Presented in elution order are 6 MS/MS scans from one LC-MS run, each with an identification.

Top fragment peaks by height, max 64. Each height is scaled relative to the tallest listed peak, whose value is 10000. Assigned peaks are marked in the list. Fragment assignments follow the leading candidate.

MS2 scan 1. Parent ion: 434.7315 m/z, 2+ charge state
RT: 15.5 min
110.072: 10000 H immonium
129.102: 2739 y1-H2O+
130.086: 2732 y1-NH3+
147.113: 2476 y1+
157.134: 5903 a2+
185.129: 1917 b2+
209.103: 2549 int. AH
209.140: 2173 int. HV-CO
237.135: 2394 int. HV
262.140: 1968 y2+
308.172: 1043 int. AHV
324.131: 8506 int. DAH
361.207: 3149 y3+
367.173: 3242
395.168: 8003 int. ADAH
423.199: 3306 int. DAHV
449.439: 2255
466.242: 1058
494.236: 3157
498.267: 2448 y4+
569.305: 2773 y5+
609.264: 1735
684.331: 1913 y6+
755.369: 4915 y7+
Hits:
#1 IADAHVDK: 0.99
Cleavages seen: 7 of 7; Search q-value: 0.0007; Order taken from the database: none

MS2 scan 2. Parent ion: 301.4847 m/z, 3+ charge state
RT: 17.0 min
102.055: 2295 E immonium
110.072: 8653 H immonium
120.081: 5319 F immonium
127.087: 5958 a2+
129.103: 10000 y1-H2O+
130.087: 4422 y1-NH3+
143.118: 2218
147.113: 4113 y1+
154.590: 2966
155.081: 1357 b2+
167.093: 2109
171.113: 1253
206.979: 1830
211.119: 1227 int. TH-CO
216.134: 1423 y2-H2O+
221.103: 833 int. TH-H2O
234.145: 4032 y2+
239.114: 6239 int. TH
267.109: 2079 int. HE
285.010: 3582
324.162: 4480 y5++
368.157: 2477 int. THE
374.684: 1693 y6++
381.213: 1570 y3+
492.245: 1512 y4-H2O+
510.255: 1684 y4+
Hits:
#1 GPTHEFSK: 0.99
Cleavages seen: 6 of 7; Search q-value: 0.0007; Order taken from the database: G1-P2

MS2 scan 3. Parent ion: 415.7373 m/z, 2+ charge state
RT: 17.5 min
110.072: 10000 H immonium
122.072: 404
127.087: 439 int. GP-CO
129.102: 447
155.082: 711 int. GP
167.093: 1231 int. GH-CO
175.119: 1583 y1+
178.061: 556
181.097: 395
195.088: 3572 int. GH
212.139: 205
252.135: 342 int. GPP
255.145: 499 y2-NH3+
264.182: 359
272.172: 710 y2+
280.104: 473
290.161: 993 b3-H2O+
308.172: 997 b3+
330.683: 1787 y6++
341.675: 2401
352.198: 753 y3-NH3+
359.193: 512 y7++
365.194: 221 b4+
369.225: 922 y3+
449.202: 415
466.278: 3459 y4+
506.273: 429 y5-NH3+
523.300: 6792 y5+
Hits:
#1 LGHGPPPR: 0.99
Cleavages seen: 7 of 7; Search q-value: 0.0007; Order taken from the database: none

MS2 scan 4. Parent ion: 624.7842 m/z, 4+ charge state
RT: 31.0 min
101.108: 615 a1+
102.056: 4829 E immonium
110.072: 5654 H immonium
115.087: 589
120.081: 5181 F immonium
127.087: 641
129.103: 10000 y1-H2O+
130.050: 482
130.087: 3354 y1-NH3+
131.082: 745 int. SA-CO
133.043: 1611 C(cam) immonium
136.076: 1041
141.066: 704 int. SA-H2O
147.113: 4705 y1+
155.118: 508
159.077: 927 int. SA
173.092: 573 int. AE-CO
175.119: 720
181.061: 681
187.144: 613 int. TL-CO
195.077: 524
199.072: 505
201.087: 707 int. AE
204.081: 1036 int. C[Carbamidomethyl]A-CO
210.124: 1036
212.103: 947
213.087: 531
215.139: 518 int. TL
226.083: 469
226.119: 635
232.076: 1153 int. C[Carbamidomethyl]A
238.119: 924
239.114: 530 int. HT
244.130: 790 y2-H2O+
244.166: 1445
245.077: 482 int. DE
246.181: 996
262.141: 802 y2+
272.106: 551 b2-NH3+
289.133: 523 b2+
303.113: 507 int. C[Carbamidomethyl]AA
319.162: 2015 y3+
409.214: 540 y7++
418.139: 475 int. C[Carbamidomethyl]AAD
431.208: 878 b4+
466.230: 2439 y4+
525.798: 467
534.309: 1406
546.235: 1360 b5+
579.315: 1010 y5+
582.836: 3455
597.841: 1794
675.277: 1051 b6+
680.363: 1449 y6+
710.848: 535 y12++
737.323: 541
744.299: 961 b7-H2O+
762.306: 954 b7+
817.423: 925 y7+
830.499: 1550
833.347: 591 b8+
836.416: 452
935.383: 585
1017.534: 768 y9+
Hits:
#1 KC[Carbamidomethyl]AADESAENC[Carbamidomethyl]DKSLHTLFGDK: 0.99
Cleavages seen: 15 of 21; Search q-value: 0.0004; Order taken from the database: K1-C2, E9-N10, C11-K13, S14-L15

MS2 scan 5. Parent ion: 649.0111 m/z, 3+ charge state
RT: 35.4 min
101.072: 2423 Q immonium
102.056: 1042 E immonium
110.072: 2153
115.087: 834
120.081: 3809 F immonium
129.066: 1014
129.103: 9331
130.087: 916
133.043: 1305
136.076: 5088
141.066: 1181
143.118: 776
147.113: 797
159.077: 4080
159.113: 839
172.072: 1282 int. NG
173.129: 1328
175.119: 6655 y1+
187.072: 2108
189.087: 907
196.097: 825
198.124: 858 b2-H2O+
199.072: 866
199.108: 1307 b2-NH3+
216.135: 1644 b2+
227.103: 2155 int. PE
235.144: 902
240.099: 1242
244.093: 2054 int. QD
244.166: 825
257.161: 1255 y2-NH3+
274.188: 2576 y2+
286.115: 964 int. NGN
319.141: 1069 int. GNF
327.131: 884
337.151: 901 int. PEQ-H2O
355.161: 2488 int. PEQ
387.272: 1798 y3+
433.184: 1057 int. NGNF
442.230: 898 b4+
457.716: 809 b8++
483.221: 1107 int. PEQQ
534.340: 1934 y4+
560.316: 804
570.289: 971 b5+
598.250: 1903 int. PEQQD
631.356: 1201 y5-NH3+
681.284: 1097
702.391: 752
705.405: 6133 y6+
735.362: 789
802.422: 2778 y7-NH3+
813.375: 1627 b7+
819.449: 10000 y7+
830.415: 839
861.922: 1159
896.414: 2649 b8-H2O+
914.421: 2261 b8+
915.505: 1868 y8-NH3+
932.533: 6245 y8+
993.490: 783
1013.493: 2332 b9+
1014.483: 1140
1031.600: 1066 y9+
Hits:
#1 KSPEQQDTVLNGNFIVR: 0.99
Cleavages seen: 12 of 16; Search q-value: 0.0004; Order taken from the database: K1-S2, P3-E4, Q6-D7, G12-N13

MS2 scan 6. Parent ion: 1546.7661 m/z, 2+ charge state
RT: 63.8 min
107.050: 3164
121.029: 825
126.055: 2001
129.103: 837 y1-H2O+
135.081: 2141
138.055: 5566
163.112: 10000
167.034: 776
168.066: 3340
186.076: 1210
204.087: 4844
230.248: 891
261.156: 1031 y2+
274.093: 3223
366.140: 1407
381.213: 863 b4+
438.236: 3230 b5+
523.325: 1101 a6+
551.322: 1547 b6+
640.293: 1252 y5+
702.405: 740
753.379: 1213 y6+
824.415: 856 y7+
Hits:
#1 [Gln->pyro-Glu]-QLVGGISEADISEQGVQQALDFALSEYNK: 0.90
Cleavages seen: 7 of 28; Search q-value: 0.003; Order taken from the database: Q1-G4, S7-F22, S25-Y27, N28-K29

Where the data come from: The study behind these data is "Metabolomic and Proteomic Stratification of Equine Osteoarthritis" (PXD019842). In terms of species, the sample is from Equus caballus. Digestion of the proteins employed trypsin. Tandem mass spectra were obtained on Q Exactive.